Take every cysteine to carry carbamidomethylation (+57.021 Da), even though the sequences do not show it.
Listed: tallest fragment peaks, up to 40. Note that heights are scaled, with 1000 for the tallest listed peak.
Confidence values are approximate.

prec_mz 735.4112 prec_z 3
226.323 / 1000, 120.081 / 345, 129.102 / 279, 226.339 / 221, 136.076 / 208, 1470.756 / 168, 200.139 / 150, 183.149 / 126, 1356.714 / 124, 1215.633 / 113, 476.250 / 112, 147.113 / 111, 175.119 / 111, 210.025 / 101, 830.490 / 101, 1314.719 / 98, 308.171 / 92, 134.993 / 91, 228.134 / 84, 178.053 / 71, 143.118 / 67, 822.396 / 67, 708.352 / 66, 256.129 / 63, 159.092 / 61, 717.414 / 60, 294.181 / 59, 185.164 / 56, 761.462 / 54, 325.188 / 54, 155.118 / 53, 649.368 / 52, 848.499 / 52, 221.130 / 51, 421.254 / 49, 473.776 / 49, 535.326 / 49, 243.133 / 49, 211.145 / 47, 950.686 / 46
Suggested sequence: VAHILNLSPPLNLNPMWFK, probability 90%
Mods: none
Chemical formula: C105H162N26O24S
Calculated monoisotopic mass: 2203.1976 Da
Explained intensity: 35%
Cleavages seen: 8 of 18
Neutral mass: 2203.212 Da
Peaks accounted for:
226.323 / 1000 unassigned, 120.081 / 345 immonium F, 129.102 / 279 y1-H2O, 226.339 / 221 unassigned, 136.076 / 208 unassigned, 1470.756 / 168 unassigned, 200.139 / 150 unassigned, 183.149 / 126 unassigned, 1356.714 / 124 y11, 1215.633 / 113 unassigned, 476.250 / 112 unassigned, 147.113 / 111 y1, 175.119 / 111 unassigned, 210.025 / 101 unassigned, 830.490 / 101 b8-H2O, 1314.719 / 98 unassigned, 308.171 / 92 b3, 134.993 / 91 unassigned, 228.134 / 84 unassigned, 178.053 / 71 unassigned, 143.118 / 67 a2, 822.396 / 67 y6, 708.352 / 66 y5, 256.129 / 63 unassigned, 159.092 / 61 immonium W, 717.414 / 60 unassigned, 294.181 / 59 y2, 185.164 / 56 unassigned, 761.462 / 54 b7, 325.188 / 54 internal PLN, 155.118 / 53 unassigned, 649.368 / 52 internal PPLNLN, 848.499 / 52 b8, 221.130 / 51 unassigned, 421.254 / 49 b4, 473.776 / 49 unassigned, 535.326 / 49 internal PPLNL, 243.133 / 49 unassigned, 211.145 / 47 unassigned, 950.686 / 46 unassigned

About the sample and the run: The sample is from Rattus norvegicus. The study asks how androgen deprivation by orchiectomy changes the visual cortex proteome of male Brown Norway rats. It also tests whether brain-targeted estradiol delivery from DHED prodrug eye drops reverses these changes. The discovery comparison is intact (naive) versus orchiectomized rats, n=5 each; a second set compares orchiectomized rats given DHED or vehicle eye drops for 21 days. Experimental condition: strain: Brown Norway; material: visual cortex; treatment: orchiectomy. Digest: trypsin. The mass spectrometer was Orbitrap Exploris 480.